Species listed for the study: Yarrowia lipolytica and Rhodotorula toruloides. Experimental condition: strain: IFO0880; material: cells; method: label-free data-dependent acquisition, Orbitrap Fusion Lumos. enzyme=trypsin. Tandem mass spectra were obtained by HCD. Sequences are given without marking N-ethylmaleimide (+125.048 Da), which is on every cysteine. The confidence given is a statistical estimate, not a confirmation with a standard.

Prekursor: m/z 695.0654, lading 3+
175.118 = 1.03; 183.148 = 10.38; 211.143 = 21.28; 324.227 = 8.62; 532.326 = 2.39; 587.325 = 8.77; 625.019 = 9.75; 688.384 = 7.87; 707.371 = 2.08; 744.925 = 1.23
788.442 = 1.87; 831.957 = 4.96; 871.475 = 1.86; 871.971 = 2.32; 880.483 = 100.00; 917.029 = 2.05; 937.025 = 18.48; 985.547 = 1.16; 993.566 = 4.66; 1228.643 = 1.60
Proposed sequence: PLLPSSLPHRPQIDMLIR
Confidence: 0.99
Theoretical neutral mass: 2082.1772 Da
Mass error: -1.4 ppm
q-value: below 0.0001
Taxon: Rhodotorula toruloides
Fragment ions:
880.483 y15++
211.143 b2
937.025 y16++
183.148 a2
625.019 y16+++
587.325 y15+++
324.227 b3
688.384 y11++
831.957 y14++
993.566 y17++
532.326 y4
871.971 y15-NH3++
788.442 y13++
871.475 y7-NH3
744.925 y12++
985.547 y8
175.118 y1